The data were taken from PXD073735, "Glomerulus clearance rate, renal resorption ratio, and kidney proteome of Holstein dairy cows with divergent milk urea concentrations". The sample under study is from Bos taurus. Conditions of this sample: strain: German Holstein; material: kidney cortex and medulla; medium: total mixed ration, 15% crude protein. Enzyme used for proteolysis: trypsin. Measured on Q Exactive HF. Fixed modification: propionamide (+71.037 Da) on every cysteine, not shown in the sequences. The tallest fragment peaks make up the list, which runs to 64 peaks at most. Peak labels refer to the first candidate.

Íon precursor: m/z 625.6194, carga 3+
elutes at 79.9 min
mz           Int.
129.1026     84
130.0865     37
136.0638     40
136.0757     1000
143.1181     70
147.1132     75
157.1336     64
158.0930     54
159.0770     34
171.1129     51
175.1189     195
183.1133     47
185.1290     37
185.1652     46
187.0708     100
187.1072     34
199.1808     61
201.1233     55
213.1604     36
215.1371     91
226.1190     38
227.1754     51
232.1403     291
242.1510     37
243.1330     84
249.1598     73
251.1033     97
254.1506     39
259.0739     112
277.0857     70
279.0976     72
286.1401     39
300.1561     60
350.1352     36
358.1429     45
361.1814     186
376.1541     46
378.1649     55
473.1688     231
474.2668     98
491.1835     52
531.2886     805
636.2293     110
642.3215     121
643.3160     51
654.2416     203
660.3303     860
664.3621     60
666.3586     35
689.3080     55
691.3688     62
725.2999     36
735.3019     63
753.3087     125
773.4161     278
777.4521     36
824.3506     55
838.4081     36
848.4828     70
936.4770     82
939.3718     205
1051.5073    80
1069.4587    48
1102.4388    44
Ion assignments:
y1 175.12
y2 232.14
y3 361.18
y4 474.27
y5 531.29
y6 660.33
y7 773.42
y8 936.48
y9 1051.51
b2 277.09
b3 376.15
b4 491.18
b5 654.24
b6 753.31
b7 824.35
b8 939.37
b9 1102.44
y1-NH3 158.09
y6-H2O 642.32
b2-H2O 259.07
b3-H2O 358.14
b4-H2O 473.17
b5-H2O 636.23
b6-H2O 735.30
internal VA-CO 143.12
internal AD-CO 159.08
internal VA 171.11
internal AD 187.07
internal LE-CO 215.14
internal LE 243.13
internal DY-CO 251.10
internal DY 279.10
internal VAD 286.14
internal LEG 300.16
internal ADY 350.14
internal VDY 378.16
immonium Y 136.08
First choice: EM(ox)VDYVADYLEGIEGR
Reliability: near certain, 99%
Alternatives: none
Mods: oxidation on M2; Elemental formula: C81H123N19O30S; Theoretical neutral mass: 1873.8404 Da; Precursor error: -2.1 ppm; Organism: Bos taurus; Observed mass: 1873.836 Da; Order not fixed by the main ion series: E1-M2